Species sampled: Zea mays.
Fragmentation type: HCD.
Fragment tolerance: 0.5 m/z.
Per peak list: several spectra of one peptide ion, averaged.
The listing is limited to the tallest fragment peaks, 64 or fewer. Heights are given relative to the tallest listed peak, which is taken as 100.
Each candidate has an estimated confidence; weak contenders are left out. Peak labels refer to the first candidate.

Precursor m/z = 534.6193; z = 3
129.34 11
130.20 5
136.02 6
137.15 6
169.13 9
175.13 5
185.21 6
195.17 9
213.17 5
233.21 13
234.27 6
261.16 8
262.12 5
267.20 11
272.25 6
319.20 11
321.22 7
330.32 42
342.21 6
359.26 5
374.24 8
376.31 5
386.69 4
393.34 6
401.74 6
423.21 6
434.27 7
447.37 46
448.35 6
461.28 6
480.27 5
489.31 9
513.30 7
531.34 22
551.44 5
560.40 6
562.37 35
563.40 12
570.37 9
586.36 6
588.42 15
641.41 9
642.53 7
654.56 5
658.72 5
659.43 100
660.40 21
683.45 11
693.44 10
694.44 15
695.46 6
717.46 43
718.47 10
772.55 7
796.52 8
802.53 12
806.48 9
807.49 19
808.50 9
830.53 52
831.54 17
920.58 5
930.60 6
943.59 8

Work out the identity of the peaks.
y4 447.37; y5 +D 562.37; y6 +P 659.43; y6(2+) 330.32; y7 +L 772.55; y12(2+) 654.56; b4 489.31; b5 +V 588.42; b6 +E 717.46; b6(2+) 359.26; b7 +I 830.53; b8 +L 943.59; b5-H2O 570.37; a2 267.20; a4 461.28; a5 560.40; y6-H2O or b12-H2O(2+) 641.41; y4 13C 448.35; y5 13C 563.40; y6 13C 660.40; b6 13C 718.47; b7 13C 831.54

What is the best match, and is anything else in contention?
FFGHVEILPDGSRK (0.99)

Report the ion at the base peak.
Peak m/z 659.43 -> y6: the last 6 residues (PDGSRK), charge 1+.

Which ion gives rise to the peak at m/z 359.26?
Assignment for m/z 359.26: b6(2+), i.e. the first 6 residues (FFGHVE), charge 2+.

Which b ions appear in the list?
b4, b5, b6, b7 and b8.